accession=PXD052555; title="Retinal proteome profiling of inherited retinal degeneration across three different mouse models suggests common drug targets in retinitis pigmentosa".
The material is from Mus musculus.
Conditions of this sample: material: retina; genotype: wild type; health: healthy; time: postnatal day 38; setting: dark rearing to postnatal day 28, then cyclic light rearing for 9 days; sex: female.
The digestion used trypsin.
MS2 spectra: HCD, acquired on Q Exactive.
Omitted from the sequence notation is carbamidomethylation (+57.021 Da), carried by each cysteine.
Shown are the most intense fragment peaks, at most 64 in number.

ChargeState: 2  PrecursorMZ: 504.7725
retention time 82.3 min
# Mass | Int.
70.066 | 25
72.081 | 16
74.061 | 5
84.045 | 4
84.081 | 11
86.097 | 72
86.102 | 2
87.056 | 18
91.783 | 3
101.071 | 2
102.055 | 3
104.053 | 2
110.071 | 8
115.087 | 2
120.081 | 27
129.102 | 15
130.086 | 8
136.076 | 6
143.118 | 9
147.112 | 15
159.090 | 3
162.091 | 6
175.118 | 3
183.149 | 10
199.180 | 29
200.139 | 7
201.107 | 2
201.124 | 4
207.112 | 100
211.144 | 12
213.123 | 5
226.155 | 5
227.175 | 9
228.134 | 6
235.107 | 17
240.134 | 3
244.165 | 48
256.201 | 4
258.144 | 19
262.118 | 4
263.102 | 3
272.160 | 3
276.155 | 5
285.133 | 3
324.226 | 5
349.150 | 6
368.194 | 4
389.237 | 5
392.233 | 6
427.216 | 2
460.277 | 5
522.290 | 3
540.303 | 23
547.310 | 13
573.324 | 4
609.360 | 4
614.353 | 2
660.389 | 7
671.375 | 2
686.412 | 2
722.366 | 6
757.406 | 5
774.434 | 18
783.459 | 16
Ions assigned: 84.045 Imm-E-H2O | 84.081 Imm-K-NH3 | 86.097 Imm-L/I | 87.056 Imm-N | 102.055 Imm-E | 120.081 Imm-F | 129.102 y1-H2O | 130.086 y1-NH3 | 147.112 y1 | 200.139 int(NL-CO) | 201.124 int(LS) | 207.112 a2 | 228.134 int(NL) | 235.107 b2 | 258.144 y2-H2O | 262.118 int(FN) | 272.160 int(LSA) | 276.155 y2 | 349.150 b3 | 389.237 y3 | 460.277 y4 | 547.310 y5 | 660.389 y6 | 757.406 y7-NH3 | 774.434 y7
Peptide matches:
1. SFNLSALEK (prob. 0.99)
Calculated mass: 1007.5288 Da | Error: +1.7 ppm | Explained intensity: 57% | Bond coverage: 7 of 8 | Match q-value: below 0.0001 | Protein: Acylamino-acid-releasing enzyme (Apeh, Q8R146) | Residues: 132-140 | Organism: Mus musculus